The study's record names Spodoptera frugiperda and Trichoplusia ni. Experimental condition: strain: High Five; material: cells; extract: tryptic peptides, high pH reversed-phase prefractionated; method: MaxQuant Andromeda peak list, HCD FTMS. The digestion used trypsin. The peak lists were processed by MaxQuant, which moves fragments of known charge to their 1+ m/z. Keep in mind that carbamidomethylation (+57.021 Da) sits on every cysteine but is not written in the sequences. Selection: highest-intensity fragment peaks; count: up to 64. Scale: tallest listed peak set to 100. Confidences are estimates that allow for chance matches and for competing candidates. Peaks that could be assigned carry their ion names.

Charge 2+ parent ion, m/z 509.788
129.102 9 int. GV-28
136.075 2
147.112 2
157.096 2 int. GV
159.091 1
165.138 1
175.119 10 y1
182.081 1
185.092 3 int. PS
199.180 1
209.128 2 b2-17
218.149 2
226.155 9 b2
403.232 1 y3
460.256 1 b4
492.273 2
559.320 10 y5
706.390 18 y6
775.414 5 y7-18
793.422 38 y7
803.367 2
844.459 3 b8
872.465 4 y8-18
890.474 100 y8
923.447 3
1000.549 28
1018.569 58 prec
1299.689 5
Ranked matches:
1) KPSFGVLDR (prob. 99%)
Molecular formula: C46H75N13O13 | Calculated monoisotopic mass: 1017.5607 Da | Cleavages seen: 6 of 8 | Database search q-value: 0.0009